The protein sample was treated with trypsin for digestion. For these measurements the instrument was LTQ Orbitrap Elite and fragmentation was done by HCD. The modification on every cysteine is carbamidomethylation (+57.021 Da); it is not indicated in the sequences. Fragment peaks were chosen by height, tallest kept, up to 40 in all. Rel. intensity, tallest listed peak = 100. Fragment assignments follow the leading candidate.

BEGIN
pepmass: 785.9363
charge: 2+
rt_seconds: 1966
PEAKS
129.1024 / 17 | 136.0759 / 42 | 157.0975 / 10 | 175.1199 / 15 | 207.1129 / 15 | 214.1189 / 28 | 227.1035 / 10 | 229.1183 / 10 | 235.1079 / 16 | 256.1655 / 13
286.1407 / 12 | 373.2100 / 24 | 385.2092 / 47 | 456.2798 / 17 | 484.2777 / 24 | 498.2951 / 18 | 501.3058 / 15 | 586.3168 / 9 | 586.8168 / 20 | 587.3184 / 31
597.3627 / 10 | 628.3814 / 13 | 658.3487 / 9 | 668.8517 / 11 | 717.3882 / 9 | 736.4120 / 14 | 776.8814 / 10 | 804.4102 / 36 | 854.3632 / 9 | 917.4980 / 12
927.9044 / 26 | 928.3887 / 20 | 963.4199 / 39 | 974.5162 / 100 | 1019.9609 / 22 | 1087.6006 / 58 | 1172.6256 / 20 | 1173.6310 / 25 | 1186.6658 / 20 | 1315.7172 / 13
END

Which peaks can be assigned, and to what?
129.1024,a(2)
157.0975,b(2)
227.1035,int(PE)
229.1183,int(VE)
256.1655,b(3)
286.1407,int(GVE)
373.2100,y(3)
385.2092,b(4)
456.2798,a(5)
484.2777,b(5)
501.3058,y(4)
597.3627,b(6)
717.3882,y(6)
736.4120,y(14)^2+
804.4102,y(7)
917.4980,y(8)
974.5162,y(9)
1087.6006,y(10)
1186.6658,y(11)
1315.7172,y(12)

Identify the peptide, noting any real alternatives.
1. VGVEVLGISTDKPEK: secure

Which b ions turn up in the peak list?
b2, b3, b4, b5 and b6.